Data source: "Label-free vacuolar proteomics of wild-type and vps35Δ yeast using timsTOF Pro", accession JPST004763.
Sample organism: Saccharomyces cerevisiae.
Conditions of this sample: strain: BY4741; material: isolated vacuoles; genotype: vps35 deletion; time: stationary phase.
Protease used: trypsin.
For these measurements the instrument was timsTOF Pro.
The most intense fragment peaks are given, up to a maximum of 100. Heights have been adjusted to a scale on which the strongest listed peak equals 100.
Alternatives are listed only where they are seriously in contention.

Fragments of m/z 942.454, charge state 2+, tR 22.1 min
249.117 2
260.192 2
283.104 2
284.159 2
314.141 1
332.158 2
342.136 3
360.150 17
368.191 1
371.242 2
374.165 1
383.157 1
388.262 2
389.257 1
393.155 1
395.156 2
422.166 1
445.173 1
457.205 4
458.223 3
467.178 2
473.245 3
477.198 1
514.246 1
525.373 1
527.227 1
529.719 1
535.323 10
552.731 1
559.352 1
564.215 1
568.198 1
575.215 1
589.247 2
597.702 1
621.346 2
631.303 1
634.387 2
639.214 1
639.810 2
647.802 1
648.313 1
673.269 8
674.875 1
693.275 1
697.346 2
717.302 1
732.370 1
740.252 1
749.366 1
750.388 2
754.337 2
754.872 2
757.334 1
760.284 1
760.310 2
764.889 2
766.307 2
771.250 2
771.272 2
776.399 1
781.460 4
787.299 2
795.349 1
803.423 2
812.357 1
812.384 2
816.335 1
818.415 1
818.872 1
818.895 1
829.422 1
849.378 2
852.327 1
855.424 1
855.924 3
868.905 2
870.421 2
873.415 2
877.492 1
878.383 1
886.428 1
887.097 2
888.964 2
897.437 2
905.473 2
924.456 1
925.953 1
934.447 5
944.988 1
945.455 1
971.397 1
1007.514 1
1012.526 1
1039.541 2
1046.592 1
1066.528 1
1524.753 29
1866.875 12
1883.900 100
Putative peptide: SSGQPSESIDDFVFQIK, probability 0.99
Elemental formula: C83H126N20O30
Share of listed intensity explained: 59%
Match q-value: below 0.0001
Protein: Peroxisomal membrane protein PEX17 (PEX17, P40155)
Location: 143-159
Measured neutral mass: 1882.893 Da
Residues the ladder does not order: G3-Q4, S6-E7, I9-D11, I16-K17
Matched peaks: {"y2 +IK": 260.19, "y3 +Q": 388.26, "y4 +F": 535.32, "y5 +V": 634.39, "y6 +F": 781.46, "y13": 1524.75, "y15 2+ +GQ": 855.42, "b4": 360.15, "b5 +P": 457.21, "b7 +SE": 673.27, "b8 +S": 760.31, "b4-H2O": 342.14, "b10-NH3": 971.40, "a4": 332.16, "parent": 1883.90, "internal DDFV": 477.20, "internal PSESI": 514.25, "y15 2+ isotope": 855.92}